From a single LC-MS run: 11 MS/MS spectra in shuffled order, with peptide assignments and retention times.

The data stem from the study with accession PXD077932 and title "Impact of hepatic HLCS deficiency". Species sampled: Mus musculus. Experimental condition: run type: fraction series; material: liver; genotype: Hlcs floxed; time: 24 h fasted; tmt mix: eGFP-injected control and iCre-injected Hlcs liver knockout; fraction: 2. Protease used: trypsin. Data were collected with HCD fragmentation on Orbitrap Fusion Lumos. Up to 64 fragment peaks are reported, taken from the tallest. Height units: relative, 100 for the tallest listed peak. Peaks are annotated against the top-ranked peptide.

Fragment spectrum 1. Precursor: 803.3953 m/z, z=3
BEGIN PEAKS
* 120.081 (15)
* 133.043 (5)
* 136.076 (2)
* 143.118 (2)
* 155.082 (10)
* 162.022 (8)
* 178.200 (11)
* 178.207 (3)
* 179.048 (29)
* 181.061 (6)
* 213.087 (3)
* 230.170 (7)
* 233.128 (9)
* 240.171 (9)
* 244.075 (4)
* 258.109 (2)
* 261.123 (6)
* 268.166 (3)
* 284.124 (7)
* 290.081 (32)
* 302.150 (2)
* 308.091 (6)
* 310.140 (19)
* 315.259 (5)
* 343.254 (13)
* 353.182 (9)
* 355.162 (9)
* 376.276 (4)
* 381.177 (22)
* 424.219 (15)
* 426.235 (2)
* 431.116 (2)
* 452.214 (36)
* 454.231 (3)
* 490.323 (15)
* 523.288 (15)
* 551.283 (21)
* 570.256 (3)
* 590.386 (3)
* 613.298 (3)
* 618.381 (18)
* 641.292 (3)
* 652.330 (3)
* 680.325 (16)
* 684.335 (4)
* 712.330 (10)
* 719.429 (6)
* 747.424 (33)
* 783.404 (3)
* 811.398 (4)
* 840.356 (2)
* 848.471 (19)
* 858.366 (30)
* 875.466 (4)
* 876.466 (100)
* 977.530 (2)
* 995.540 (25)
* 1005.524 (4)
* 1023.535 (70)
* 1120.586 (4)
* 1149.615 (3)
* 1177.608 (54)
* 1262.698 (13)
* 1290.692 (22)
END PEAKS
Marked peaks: 179.048 y1+ +C(cam), 308.091 y2+ +E, 858.366 y8+, 343.254 b1+ +(tmt)-L, 490.323 b2+ +F, 618.381 b3+ +Q, 747.424 b4+ +E, 876.466 b5+ +E, 1023.535 b6+ +F, 1120.586 b7+ +P, 1177.608 b8+ +G, 1290.692 b9+ +I, 290.081 y2-H2O+, 840.356 y8-H2O+, 1005.524 b6-H2O+, 315.259 a1+, 590.386 a3+, 719.429 a4+, 848.471 a5+, 995.540 a6+, 1149.615 a8+, 1262.698 a9+, 155.082 internal PG, 213.087 internal PD, 233.128 internal PY-CO, 258.109 internal QE, 261.123 internal PY, 268.166 internal PGI, 284.124 internal PDA, 302.150 internal FPG, 310.140 internal PPD, 355.162 internal PDAA, 381.177 internal PPDA, 452.214 internal PPDAA, 454.231 internal PDAAV, 551.283 internal PPDAAV, 570.256 internal PYPPD, 641.292 internal PYPPDA, 120.081 Imm-F, 133.043 Imm-C(cam), 136.076 Imm-Y, 230.170 intact tag
Peptide: (tmt)-LFQEEFPGIPYPPDAAVEC(cam)
Certainty: firm, 99%
Elution time: 71.2 minutes

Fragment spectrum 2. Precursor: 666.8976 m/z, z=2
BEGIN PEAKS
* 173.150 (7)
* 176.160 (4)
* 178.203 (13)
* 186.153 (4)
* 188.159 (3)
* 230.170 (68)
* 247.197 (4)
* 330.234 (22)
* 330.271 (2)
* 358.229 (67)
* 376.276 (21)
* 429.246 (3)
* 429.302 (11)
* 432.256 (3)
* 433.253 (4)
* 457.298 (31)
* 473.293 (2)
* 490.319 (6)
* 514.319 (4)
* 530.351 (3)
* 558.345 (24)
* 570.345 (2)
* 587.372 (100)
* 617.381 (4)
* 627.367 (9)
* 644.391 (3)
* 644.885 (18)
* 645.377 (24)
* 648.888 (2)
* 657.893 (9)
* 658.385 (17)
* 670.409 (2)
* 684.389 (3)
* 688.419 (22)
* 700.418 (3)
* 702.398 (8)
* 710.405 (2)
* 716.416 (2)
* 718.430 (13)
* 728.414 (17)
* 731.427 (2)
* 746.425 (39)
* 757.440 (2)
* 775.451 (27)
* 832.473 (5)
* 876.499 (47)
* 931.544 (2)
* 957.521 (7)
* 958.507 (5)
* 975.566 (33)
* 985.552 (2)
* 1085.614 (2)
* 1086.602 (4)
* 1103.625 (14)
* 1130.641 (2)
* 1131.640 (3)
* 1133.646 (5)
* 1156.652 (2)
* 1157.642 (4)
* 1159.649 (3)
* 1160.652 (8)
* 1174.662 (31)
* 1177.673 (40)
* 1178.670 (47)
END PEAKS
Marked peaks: 376.276 y1+ +K(tmt), 490.319 y2+ +N, 587.372 y3+ +P, 688.419 y4+ +T, 775.451 y5+ +S, 876.499 y6+ +T, 975.566 y7+ +V, 358.229 b1+ +(tmt)-Q, 457.298 b2+ +V, 558.345 b3+ +T, 645.377 b4+ +S, 746.425 b5+ +T, 957.521 b7+ +PN, 473.293 y2-NH3+, 570.345 y3-NH3+, 670.409 y4-H2O+, 757.440 y5-H2O+, 627.367 b4-H2O+, 728.414 b5-H2O+, 330.234 a1+, 429.302 a2+, 530.351 a3+, 617.381 a4+, 718.430 a5+, 657.893 p-H2O++, 658.385 p-NH3++, 230.170 intact tag
Peptide: (tmt)-QVTSTPNK(tmt)
Certainty: firm, 99%
Elution time: 19.7 minutes

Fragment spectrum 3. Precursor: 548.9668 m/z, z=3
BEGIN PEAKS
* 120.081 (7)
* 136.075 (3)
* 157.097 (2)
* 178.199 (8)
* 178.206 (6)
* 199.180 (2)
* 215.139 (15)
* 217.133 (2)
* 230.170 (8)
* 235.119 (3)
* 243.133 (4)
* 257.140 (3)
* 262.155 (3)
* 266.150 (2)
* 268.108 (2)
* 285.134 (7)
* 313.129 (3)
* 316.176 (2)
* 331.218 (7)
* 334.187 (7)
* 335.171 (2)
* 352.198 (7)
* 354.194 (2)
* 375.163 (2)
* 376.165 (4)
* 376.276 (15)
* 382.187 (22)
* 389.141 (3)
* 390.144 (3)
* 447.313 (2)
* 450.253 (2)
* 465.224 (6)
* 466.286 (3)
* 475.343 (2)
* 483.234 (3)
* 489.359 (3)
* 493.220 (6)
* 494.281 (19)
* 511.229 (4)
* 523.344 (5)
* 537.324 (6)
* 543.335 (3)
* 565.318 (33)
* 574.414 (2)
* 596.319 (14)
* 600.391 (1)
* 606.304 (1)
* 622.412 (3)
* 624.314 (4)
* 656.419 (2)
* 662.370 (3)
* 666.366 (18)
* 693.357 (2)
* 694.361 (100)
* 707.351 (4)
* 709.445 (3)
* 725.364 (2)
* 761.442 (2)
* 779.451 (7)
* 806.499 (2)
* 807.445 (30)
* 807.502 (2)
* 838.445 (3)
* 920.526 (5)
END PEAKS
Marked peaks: 215.139 y2+ +PV, 352.198 y3+ +H, 596.319 y5+ +PF, 725.364 y6+ +E, 838.445 y7+ +L, 331.218 b1+ +(tmt)-T, 494.281 b2+ +Y, 565.318 b3+ +A, 694.361 b4+ +E, 807.445 b5+ +I, 920.526 b6+ +L, 334.187 y3-H2O+, 707.351 y6-H2O+, 466.286 a2+, 537.324 a3+, 666.366 a4+, 779.451 a5+, 235.119 internal HP, 243.133 internal EI, 257.140 internal FH-CO, 285.134 internal FH, 382.187 internal PFH, 511.229 internal EPFH, 120.081 Imm-F, 136.075 Imm-Y, 230.170 intact tag
Peptide: (tmt)-TYAEILEPFHPV
Certainty: firm, 99%
Elution time: 60.3 minutes

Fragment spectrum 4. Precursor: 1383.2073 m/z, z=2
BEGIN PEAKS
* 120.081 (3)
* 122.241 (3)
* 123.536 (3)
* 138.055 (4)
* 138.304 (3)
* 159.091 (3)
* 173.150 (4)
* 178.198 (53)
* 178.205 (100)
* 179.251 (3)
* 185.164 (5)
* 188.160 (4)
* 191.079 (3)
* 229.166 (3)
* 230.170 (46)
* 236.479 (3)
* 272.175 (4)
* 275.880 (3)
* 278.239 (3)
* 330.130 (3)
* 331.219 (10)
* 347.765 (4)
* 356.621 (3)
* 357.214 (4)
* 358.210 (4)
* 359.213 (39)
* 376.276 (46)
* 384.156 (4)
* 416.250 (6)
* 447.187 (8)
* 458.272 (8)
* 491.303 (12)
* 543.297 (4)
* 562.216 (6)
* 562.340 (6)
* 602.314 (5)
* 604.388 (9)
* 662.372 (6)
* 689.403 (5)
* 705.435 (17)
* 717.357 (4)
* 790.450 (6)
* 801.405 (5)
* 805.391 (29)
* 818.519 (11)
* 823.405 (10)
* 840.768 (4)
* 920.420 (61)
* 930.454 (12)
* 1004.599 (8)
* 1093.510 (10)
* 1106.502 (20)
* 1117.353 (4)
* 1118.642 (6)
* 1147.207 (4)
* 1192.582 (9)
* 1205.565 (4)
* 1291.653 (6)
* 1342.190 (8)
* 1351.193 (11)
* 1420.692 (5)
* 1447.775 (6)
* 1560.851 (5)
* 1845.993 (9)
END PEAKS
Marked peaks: 376.276 y1+ +K(tmt), 491.303 y2+ +D, 604.388 y3+ +L, 705.435 y4+ +T, 818.519 y5+ +L, 1004.599 y6+ +W, 1118.642 y7+ +N, 1447.775 y10+ +EEA, 1560.851 y11+ +I, 1845.993 y13+ +WV, 359.213 b1+ +(tmt)-E, 543.297 b3+ +PS, 805.391 b5+ +FD, 920.420 b6+ +N(deam), 1106.502 b7+ +W, 1205.565 b8+ +V, 331.219 a1+, 330.130 internal EEA, 447.187 internal PSFD, 562.216 internal PSFDN(deam), 120.081 Imm-F, 159.091 Imm-W, 230.170 intact tag
Peptide: (tmt)-EPSFDN(deam)WVIEEANWLTLDK(tmt)
Certainty: firm, 99%
Elution time: 76.5 minutes

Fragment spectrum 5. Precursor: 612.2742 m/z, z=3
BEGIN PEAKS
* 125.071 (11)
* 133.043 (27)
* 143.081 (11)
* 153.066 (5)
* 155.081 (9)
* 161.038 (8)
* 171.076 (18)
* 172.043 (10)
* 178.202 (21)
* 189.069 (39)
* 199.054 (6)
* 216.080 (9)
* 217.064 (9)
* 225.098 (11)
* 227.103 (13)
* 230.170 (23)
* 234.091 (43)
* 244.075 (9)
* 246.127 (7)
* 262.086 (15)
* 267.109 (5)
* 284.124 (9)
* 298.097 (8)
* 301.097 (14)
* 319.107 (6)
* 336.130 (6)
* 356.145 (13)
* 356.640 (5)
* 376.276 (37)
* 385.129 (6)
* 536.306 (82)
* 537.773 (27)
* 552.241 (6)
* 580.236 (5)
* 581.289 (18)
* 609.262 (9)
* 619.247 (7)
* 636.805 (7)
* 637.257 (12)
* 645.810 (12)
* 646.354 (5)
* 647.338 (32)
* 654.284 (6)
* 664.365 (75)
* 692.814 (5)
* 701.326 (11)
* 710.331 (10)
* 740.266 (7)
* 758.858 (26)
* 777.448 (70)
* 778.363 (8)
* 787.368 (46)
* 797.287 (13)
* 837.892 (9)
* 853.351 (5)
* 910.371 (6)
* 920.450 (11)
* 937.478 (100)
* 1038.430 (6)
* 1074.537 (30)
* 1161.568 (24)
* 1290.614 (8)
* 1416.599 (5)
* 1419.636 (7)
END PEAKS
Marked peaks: 376.276 y1+ +K(tmt), 536.306 y2+ +C(cam), 664.365 y3+ +Q, 777.448 y4+ +L, 937.478 y5+ +C(cam), 1074.537 y6+ +H, 537.773 y6++, 1161.568 y7+ +S, 581.289 y7++, 1290.614 y8+ +E, 645.810 y8++, 710.331 y9++ +E, 758.858 y10++ +P, 787.368 y11++ +G, 837.892 y12++ +T, 262.086 b2+ +C(cam)T, 319.107 b3+ +G, 646.354 y3-H2O+, 647.338 y3-NH3+, 920.450 y5-NH3+, 636.805 y8-H2O++, 701.326 y9-H2O++, 778.363 y11-H2O++, 244.075 b2-H2O+, 301.097 b3-H2O+, 133.043 a1+, 234.091 a2+, 155.081 internal GP, 225.098 internal SH, 227.103 internal PE, 284.124 internal GPE, 298.097 internal HC(cam), 356.145 internal PEE, 385.129 internal SHC(cam), 580.236 internal PEESH, 740.266 internal PEESHC(cam), 230.170 intact tag
Peptide: C(cam)TGPEESHC(cam)LQC(cam)K(tmt)
Certainty: firm, 99%
Elution time: 18.2 minutes

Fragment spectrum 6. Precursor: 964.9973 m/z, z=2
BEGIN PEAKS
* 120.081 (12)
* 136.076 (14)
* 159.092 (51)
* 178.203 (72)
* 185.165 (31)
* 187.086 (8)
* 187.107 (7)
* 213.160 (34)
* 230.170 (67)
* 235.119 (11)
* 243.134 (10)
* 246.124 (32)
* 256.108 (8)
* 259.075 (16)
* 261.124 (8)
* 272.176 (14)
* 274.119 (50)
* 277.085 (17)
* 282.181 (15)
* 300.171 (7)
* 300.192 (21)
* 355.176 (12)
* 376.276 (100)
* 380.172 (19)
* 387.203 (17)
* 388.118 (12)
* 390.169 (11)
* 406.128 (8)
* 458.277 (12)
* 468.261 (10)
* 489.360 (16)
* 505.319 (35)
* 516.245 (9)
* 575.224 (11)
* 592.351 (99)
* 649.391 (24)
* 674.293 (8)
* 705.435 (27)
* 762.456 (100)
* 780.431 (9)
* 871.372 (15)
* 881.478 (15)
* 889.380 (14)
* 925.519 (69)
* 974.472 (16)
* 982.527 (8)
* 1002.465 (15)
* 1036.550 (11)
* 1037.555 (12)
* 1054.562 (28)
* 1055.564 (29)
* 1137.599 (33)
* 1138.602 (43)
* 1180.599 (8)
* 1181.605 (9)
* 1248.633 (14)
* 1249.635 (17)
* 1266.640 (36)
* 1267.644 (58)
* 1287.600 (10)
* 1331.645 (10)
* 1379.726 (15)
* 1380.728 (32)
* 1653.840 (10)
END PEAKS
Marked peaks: 376.276 y1+ +K(tmt), 505.319 y2+ +E, 592.351 y3+ +S, 705.435 y4+ +L, 762.456 y5+ +G, 925.519 y6+ +Y, 1054.562 y7+ +E, 213.160 b2+ +IV, 300.192 b3+ +S, 1036.550 y7-H2O+, 1137.599 y8-CH4SO+, 1266.640 y9-CH4SO+, 1379.726 y10-CH4SO+, 282.181 b3-H2O+, 468.261 b4-H2O+, 185.165 a2+, 187.107 internal VS, 243.134 internal LE, 246.124 internal SW-CO, 256.108 internal SW-H2O, 259.075 internal EM(ox)-H2O, 272.176 internal WL-CO, 274.119 internal SW, 277.085 internal EM(ox), 300.171 internal WL, 387.203 internal SWL, 388.118 internal EM(ox)E-H2O, 390.169 internal LEM(ox), 406.128 internal EM(ox)E, 516.245 internal SWLE, 136.076 Imm-Y, 159.092 Imm-W, 230.170 intact tag, 1037.555 y7-H2O+ 13C, 1055.564 y7+ 13C, 1138.602 y8-CH4SO+ 13C
Peptide: IVSWLEM(ox)EYGLSEK(tmt)
Certainty: firm, 99%
Elution time: 55.7 minutes

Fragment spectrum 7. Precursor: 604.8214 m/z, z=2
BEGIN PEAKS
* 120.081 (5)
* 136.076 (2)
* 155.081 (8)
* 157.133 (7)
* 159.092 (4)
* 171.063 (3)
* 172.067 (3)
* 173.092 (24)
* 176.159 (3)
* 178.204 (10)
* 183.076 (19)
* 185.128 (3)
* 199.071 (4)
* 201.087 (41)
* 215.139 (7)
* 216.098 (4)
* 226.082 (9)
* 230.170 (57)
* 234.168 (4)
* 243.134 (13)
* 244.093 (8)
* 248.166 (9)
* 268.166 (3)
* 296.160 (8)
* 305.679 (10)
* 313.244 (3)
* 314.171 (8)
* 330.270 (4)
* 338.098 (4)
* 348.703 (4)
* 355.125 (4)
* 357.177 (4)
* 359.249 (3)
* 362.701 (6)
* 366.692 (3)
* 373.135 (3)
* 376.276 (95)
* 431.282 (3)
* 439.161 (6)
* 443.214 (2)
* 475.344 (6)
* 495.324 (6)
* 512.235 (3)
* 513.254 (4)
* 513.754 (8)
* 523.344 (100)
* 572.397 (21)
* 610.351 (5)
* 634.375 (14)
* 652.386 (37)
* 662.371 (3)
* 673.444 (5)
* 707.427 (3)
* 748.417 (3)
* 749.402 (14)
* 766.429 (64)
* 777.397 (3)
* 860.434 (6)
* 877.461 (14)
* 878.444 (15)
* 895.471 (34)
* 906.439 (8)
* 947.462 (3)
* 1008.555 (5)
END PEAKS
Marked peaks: 376.276 y1+ +K(tmt), 523.344 y2+ +F, 652.386 y3+ +E, 766.429 y4+ +N, 895.471 y5+ +E, 1008.555 y6+ +L, 201.087 b2+ +EA, 314.171 b3+ +L, 443.214 b4+ +E, 359.249 y1-NH3+, 634.375 y3-H2O+, 748.417 y4-H2O+, 749.402 y4-NH3+, 877.461 y5-H2O+, 878.444 y5-NH3+, 183.076 b2-H2O+, 296.160 b3-H2O+, 173.092 a2+, 157.133 internal AL-CO, 185.128 internal AL, 215.139 internal LE-CO, 216.098 internal EN-CO, 226.082 internal EN-H2O, 243.134 internal LE, 244.093 internal EN, 355.125 internal ENE-H2O, 357.177 internal LEN, 373.135 internal ENE, 120.081 Imm-F, 230.170 intact tag
Peptide: EALENEFK(tmt)
Certainty: firm, 99%
Elution time: 31.8 minutes

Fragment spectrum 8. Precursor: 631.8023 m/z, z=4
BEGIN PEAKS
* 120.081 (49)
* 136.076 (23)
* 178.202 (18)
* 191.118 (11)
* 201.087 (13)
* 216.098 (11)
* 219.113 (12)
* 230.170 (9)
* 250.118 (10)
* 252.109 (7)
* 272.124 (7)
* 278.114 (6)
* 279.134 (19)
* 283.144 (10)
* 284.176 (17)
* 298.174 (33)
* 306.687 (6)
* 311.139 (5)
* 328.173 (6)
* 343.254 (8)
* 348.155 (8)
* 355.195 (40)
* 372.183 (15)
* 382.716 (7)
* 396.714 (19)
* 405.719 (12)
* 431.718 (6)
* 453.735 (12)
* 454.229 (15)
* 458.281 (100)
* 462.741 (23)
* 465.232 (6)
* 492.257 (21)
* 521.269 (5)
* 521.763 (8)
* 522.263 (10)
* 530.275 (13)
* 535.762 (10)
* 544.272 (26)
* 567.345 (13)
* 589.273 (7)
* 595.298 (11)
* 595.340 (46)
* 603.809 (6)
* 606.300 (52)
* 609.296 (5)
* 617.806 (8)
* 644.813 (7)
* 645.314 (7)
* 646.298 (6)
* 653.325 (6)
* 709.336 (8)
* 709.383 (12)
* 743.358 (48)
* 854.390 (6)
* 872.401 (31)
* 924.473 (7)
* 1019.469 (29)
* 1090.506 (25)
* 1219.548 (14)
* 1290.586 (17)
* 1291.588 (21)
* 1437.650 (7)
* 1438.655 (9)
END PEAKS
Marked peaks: 279.134 y2+ +PY, 492.257 y4+ +GR, 606.300 y5+ +N, 743.358 y6+ +H, 372.183 y6++, 872.401 y7+ +E, 1019.469 y8+ +F, 1090.506 y9+ +A, 1219.548 y10+ +E, 1290.586 y11+ +A, 1437.650 y12+ +F, 343.254 b1+ +(tmt)-L, 458.281 b2+ +D, 595.340 b3+ +H, 298.174 b3++, 709.383 b4+ +N, 355.195 b4++, 405.719 b5++ +T, 924.473 b6+ +N, 462.741 b6++, 544.272 b7++ +Y, 617.806 b8++ +F, 653.325 b9++ +A, 589.273 y5-NH3+, 854.390 y7-H2O+, 396.714 b5-H2O++, 453.735 b6-H2O++, 454.229 b6-NH3++, 535.762 b7-NH3++, 609.296 b8-NH3++, 644.813 b9-NH3++, 709.336 b10-NH3++, 567.345 a3+, 191.118 internal FA-CO, 201.087 internal AE, 216.098 internal NT, 219.113 internal FA, 250.118 internal NY-CO, 252.109 internal HN, 272.124 internal AEA, 278.114 internal NY, 283.144 internal YF-CO, 311.139 internal YF, 328.173 internal NGR, 348.155 internal FAE, 465.232 internal HNGR, 120.081 Imm-F, 136.076 Imm-Y, 230.170 intact tag, 645.314 b9-NH3++ 13C, 1291.588 y11+ 13C, 1438.655 y12+ 13C
Peptide: (tmt)-LDHNTNYFAEAFEHNGRPY
Certainty: firm, 99%
Elution time: 49.4 minutes

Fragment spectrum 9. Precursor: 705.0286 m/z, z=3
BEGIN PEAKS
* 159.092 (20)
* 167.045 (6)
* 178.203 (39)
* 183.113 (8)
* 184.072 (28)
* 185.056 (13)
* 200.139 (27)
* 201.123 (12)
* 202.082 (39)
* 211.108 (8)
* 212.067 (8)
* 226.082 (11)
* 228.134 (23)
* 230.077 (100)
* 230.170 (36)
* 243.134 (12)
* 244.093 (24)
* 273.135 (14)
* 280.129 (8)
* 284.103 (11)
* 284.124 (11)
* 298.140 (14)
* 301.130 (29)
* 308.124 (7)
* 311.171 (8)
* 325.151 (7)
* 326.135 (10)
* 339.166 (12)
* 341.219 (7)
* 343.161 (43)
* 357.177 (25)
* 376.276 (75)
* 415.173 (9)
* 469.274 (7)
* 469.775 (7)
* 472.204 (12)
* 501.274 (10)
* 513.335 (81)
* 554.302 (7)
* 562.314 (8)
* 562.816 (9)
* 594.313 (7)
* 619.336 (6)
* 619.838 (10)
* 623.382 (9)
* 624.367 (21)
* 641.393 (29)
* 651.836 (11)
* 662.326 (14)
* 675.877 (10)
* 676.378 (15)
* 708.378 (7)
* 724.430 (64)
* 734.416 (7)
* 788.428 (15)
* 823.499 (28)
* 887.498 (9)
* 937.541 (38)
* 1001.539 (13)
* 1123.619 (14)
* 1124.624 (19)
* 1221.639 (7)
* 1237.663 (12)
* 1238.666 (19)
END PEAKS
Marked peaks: 376.276 y1+ +K(tmt), 513.335 y2+ +H, 641.393 y3+ +Q, 788.428 y4+ +M(ox), 887.498 y5+ +V, 1001.539 y6+ +N, 501.274 y6++, 594.313 y7++ +W, 230.077 b2+ +ND, 343.161 b3+ +I, 472.204 b4+ +E, 623.382 y3-H2O+, 624.367 y3-NH3+, 724.430 y4-CH4SO+, 823.499 y5-CH4SO+, 937.541 y6-CH4SO+, 469.274 y6-CH4SO++, 1123.619 y7-CH4SO+, 562.314 y7-CH4SO++, 1237.663 y8-CH4SO+, 212.067 b2-H2O+, 325.151 b3-H2O+, 326.135 b3-NH3+, 202.082 a2+, 200.139 internal NI-CO, 226.082 internal EN-H2O, 228.134 internal NI, 243.134 internal IE, 244.093 internal EN, 273.135 internal NW-CO, 301.130 internal NW, 339.166 internal IEN-H2O, 341.219 internal NIL, 357.177 internal IEN, 415.173 internal NWN, 159.092 Imm-W, 230.170 intact tag, 469.775 y6-CH4SO++ 13C, 562.816 y7-CH4SO++ 13C, 1124.624 y7-CH4SO+ 13C
Peptide: NDIENILNWNVM(ox)QHK(tmt)
Certainty: firm, 99%
Elution time: 53.9 minutes

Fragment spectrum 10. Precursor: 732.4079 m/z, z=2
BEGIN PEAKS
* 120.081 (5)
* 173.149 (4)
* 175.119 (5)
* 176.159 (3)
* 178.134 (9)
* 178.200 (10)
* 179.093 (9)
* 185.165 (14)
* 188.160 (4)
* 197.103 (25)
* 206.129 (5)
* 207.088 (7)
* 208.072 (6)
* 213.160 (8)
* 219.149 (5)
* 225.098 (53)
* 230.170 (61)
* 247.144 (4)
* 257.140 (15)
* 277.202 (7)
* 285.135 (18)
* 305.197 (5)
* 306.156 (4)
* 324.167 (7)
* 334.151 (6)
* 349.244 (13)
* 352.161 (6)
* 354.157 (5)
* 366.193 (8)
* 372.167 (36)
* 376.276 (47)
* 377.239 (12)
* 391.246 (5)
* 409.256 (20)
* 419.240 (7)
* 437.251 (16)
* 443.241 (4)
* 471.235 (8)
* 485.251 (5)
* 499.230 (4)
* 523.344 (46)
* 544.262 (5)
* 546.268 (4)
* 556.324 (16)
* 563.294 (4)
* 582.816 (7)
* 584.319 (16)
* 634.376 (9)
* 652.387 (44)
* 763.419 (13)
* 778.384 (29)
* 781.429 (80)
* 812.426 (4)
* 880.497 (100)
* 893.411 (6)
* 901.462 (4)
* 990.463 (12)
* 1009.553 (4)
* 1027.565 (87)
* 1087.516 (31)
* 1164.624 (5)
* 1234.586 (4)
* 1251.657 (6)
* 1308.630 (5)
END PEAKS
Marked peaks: 376.276 y1+ +K(tmt), 523.344 y2+ +F, 652.387 y3+ +E, 781.429 y4+ +E, 880.497 y5+ +V, 1027.565 y6+ +F, 1164.624 y7+ +H, 582.816 y7++, 1251.657 y8+ +S, 213.160 b2+ +LV, 437.251 b4+ +SH, 584.319 b5+ +F, 812.426 b7+ +VE, 471.235 b8++ +E, 634.376 y3-H2O+, 763.419 y4-H2O+, 1009.553 y6-H2O+, 419.240 b4-H2O+, 185.165 a2+, 409.256 a4+, 556.324 a5+, 197.103 internal SH-CO, 207.088 internal SH-H2O, 219.149 internal FV-CO, 225.098 internal SH, 247.144 internal FV, 257.140 internal HF-CO, 285.135 internal HF, 306.156 internal VSH-H2O, 324.167 internal VSH, 354.157 internal SHF-H2O, 372.167 internal SHF, 120.081 Imm-F, 230.170 intact tag
Peptide: LVSHFVEEFK(tmt)
Certainty: firm, 99%
Elution time: 39.1 minutes

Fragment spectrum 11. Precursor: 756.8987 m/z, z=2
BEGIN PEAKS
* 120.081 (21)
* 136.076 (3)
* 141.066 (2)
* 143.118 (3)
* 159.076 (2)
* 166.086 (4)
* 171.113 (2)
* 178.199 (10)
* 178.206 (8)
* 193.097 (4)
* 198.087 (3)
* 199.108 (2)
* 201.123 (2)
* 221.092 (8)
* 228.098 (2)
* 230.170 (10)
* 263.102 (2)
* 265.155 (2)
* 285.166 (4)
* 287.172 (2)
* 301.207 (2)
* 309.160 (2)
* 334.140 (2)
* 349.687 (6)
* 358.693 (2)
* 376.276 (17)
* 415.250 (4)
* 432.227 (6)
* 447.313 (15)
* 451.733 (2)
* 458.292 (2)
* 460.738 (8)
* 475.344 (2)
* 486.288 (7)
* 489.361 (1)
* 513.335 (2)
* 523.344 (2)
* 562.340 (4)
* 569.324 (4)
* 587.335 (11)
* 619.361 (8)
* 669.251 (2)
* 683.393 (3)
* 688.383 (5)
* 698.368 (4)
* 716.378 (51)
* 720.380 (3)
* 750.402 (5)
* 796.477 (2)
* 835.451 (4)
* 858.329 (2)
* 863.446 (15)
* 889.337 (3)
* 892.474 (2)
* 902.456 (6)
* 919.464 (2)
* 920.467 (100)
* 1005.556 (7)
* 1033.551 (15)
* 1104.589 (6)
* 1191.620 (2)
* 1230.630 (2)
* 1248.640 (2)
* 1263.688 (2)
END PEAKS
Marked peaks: 166.086 y1+ +F, 265.155 y2+ +V, 301.207 b1+ +(tmt)-A, 415.250 b2+ +N, 486.288 b3+ +A, 587.335 b4+ +T, 716.378 b5+ +E, 863.446 b6+ +F, 920.467 b7+ +G, 1033.551 b8+ +L, 1104.589 b9+ +A, 1191.620 b10+ +S, 1248.640 b11+ +G, 569.324 b4-H2O+, 698.368 b5-H2O+, 902.456 b7-H2O+, 1230.630 b11-H2O+, 458.292 a3+, 688.383 a5+, 835.451 a6+, 892.474 a7+, 1005.556 a8+, 141.066 internal AS-H2O, 143.118 internal GL-CO, 159.076 internal AS, 171.113 internal GL, 334.140 internal EFG, 120.081 Imm-F, 230.170 intact tag
Peptide: (tmt)-ANATEFGLASGVF
Certainty: firm, 99%
Elution time: 62.6 minutes